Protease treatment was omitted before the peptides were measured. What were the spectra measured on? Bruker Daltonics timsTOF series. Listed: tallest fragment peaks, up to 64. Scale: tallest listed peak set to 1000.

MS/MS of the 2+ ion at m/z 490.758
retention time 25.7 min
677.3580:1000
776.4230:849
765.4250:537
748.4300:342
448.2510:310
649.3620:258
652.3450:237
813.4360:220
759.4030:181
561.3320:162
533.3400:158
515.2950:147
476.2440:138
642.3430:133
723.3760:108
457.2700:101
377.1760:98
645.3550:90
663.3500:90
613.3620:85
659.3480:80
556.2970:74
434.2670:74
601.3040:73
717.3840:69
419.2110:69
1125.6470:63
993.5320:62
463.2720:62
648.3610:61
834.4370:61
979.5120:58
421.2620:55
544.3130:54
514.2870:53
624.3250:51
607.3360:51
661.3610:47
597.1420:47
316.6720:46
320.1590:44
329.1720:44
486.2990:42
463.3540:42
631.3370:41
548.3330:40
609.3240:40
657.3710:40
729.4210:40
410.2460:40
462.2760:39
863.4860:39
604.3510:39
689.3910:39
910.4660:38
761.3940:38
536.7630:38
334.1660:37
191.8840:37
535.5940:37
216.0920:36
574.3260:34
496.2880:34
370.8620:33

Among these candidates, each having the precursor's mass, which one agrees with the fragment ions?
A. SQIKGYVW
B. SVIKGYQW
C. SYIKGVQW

Select A (SQIKGYVW). b and y ions matched in the spectrum: 8 for A, 2 for B and 2 for C.

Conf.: 0.99
Ion assignments:
216.09: b2
320.16: internal GYV
329.17: b3
448.25: internal KGYV
457.27: b4
486.30: a5
496.29: b5-18
514.29: b5
649.36: a6
652.35: y5
659.35: b6-18
677.36: b6
748.43: y6-17
759.40: b7-17
765.43: y6
776.42: b7